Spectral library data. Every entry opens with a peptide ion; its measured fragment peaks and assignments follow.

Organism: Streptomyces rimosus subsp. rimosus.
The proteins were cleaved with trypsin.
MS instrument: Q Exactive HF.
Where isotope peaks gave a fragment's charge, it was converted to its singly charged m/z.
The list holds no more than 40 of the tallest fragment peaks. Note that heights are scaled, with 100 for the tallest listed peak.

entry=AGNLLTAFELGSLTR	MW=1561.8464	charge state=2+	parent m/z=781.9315
120.081;4% [immonium F],
129.066;4% [b2],
172.072;3% [int(GN)],
175.120;7% [y1],
197.129;3%,
200.140;4% [int(NL-CO)],
228.135;3% [int(NL)],
243.110;45% [b3],
276.168;3% [y2],
285.157;4% [int(GNL)],
311.173;12%,
328.198;22% [a4],
353.219;4%,
356.194;18% [b4],
373.209;4%,
381.211;3%,
396.264;3%,
424.257;17%,
439.231;2%,
441.284;5% [a5],
452.252;5% [b5-NH3],
469.279;4% [b5],
476.285;4% [y4],
510.267;3%,
525.307;2%,
533.306;15% [y5],
535.291;2%,
570.325;2% [b6],
606.327;3%,
646.393;17% [y6],
775.432;16% [y7],
922.501;38% [y8],
993.539;40% [y9],
1030.519;6%,
1050.558;5%,
1076.577;4% [y10-H2O],
1094.587;100% [y10],
1189.659;6% [y11-H2O],
1207.672;45% [y11],
1320.750;4% [y12]
//
Conf.: confident

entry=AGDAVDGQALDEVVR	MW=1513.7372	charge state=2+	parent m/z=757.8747
110.072;15%,
120.081;13%,
129.103;16%,
136.076;52%,
171.113;19%,
173.093;19%,
175.120;28% [y1],
235.145;12%,
244.094;53% [b3],
244.166;22%,
272.161;24%,
287.135;19% [a4],
312.156;18%,
315.131;40% [b4],
330.168;12%,
386.204;13%,
459.269;22%,
502.301;16% [y4],
558.302;60%,
617.325;12% [y5],
704.291;12%,
730.411;16% [y6],
732.284;39%,
801.450;30% [y7],
831.359;23%,
902.505;24%,
946.424;17%,
970.516;14%,
979.425;12%,
986.530;52% [y9],
1030.564;28%,
1101.556;100% [y10],
1108.472;25%,
1131.615;34%,
1165.494;15%,
1200.626;23% [y11],
1351.559;34%,
1483.780;13%,
1728.871;44%,
1827.944;32%
//
Conf.: confident

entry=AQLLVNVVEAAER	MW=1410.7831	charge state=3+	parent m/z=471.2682
101.072;11% [immonium Q],
102.056;13% [immonium E],
104.053;15%,
110.072;29%,
120.081;23%,
129.066;15%,
129.103;26%,
130.087;14%,
136.076;17%,
143.118;12%,
147.113;27%,
157.134;11%,
159.092;19%,
171.077;26%,
175.119;52% [y1],
183.077;13% [b2-NH3],
189.087;23%,
197.129;10%,
200.104;29% [b2],
201.124;19%,
215.140;23%,
217.082;26%,
227.175;14%,
229.119;16%,
260.198;17%,
313.187;30% [b3],
318.128;18%,
375.199;15% [y3],
407.268;19%,
426.274;15% [b4],
433.154;11%,
446.236;43% [y4],
465.197;18%,
557.267;17% [y5-H2O],
575.279;100% [y5],
593.345;25%,
674.349;42% [y6],
724.387;29%,
839.417;16%,
844.415;20%
//
Conf.: confident

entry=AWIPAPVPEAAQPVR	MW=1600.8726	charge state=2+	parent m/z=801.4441
120.081;2%,
129.103;5%,
130.066;2%,
132.081;3%,
136.062;6%,
136.076;2%,
141.103;7% [int(PA-CO)],
159.113;4%,
169.098;12% [int(PA)],
169.134;14% [int(PV-CO)],
175.120;7% [y1],
185.166;3%,
187.087;8%,
187.108;2%,
197.129;11% [int(PV)],
213.160;3%,
226.120;2% [int(QP)],
230.130;11% [a2],
258.125;64% [b2],
266.151;7% [int(PAP)],
270.109;3%,
337.224;5%,
365.220;8% [int(PAPV)],
371.248;2%,
641.375;7% [y6],
714.318;3%,
770.418;3% [y7],
813.384;4%,
867.471;100% [y8],
926.473;3%,
966.542;5% [y9],
1003.508;5%,
1057.515;3%,
1063.593;43% [y10],
1131.562;3%,
1134.630;11% [y11],
1228.630;3%,
1231.683;89% [y12],
1344.763;4% [y13],
1601.856;20%
//
Conf.: confident

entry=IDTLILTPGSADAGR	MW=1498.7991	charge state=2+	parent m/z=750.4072
129.103;12%,
157.134;7%,
175.120;17% [y1],
185.129;11%,
215.140;12% [int(TL)],
229.119;11% [b2],
242.078;8%,
260.089;10%,
268.166;16%,
286.177;11%,
303.178;21% [y3],
312.154;34% [b3-H2O],
330.167;43% [b3],
415.256;9% [a4],
416.263;21%,
425.240;21% [b4-H2O],
443.251;33% [b4],
538.322;7% [b5-H2O],
556.337;11% [b5],
628.343;26%,
633.297;7% [y7],
694.353;14%,
730.349;100% [y8],
741.429;7%,
742.430;10%,
787.371;9%,
823.396;17%,
831.398;51% [y9],
870.471;7%,
871.474;13%,
941.510;9%,
942.512;21%,
944.478;79% [y10],
970.463;7%,
1013.550;27%,
1027.487;24%,
1043.638;10%,
1057.568;30% [y11],
1114.595;41%,
1142.514;32%
//
Conf.: confident

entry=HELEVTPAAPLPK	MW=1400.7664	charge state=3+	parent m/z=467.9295
110.072;76% [immonium H],
120.081;41%,
129.103;15% [y1-H2O],
136.075;10%,
141.102;10% [int(PA-CO)],
147.113;11% [y1],
156.077;13%,
159.077;8%,
169.098;18% [int(PA)],
175.120;29%,
183.114;13% [int(VT-H2O)],
183.149;8%,
191.081;12%,
201.124;19% [int(VT)],
209.105;14%,
226.156;12% [y2-H2O],
235.109;10%,
239.114;11% [a2],
240.135;23% [int(PAA)],
244.166;74% [y2],
249.098;8% [b2-H2O],
267.110;36% [b2],
315.204;9%,
337.188;11% [int(PAAP)],
355.177;10% [b6²⁺],
362.184;11% [b3-H2O],
422.279;16%,
450.274;29% [int(PAAPL)],
454.303;28% [y4],
509.238;73% [b4],
525.341;19% [y5],
580.310;11% [a5],
596.377;20% [y6],
608.305;40% [b5],
636.312;21%,
691.341;15% [b6-H2O],
693.431;100% [y7],
705.423;12%,
759.383;19%,
933.484;28%
//
Conf.: confident